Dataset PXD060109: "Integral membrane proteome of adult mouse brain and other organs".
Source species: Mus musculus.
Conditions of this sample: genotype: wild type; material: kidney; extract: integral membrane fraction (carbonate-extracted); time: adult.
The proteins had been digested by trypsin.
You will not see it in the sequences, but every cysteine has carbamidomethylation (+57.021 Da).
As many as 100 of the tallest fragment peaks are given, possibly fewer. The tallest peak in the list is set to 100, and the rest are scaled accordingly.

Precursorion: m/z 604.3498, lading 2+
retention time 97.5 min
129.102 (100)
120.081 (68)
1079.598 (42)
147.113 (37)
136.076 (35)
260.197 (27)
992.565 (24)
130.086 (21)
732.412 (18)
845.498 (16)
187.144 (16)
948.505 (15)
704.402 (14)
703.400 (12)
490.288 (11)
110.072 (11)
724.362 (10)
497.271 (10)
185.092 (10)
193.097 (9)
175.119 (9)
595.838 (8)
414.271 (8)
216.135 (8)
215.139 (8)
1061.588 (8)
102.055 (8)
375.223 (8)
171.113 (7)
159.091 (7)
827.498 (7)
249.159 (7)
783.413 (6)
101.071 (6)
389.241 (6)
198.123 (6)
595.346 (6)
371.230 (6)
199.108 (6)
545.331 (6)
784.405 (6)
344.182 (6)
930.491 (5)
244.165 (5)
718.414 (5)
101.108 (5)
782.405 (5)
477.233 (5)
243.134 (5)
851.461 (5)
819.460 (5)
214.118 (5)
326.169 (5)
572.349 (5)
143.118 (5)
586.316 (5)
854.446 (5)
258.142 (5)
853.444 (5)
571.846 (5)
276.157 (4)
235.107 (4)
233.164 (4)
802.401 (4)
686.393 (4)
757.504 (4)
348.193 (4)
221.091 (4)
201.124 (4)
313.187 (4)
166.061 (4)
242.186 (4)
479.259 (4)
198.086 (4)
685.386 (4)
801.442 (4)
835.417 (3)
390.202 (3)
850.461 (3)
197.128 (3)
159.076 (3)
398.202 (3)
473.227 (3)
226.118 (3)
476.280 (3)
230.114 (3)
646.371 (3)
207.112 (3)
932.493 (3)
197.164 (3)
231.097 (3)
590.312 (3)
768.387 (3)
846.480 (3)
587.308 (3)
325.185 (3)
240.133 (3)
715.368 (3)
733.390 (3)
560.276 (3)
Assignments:
147.113,y1 +K
260.197,y2 +L
389.241,y3 +E
490.288,y4 +T
732.412,y6 +EL
845.498,y7 +L
992.565,y8 +F
1079.598,y9 +S
216.135,b2 +KS
718.414,b6
819.460,b7 +T
948.505,b8 +E
1061.588,b9 +L
129.102,y1-H2O
130.086,y1-NH3
242.186,y2-H2O
371.230,y3-H2O
198.123,b2-H2O
199.108,b2-NH3
930.491,b8-H2O
101.108,a1
595.346,prec-H2O²⁺
595.838,prec-NH3²⁺
187.144,internal-LT-CO
197.128,internal-LT-H2O
207.112,internal-SF-CO
215.139,internal-LT
231.097,internal-TE
235.107,internal-SF
243.134,internal-LE
326.169,internal-ELT-H2O
344.182,internal-ELT
348.193,internal-SFL
390.202,internal-FLE
473.227,internal-ELTE
477.233,internal-SFLE
102.055,Imm-E
120.081,Imm-F
Match: KSFLELTELK
How sure: almost certain
Formula: C56H94N12O17 | Error: -0.8 ppm | Intensity explained: 60% | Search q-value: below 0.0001 | Protein: V-type proton ATPase 116 kDa subunit a 4 (Atp6v0a4, Q920R6) | Observed mass: 1206.685 Da | Stretches of unproven order: E5-L6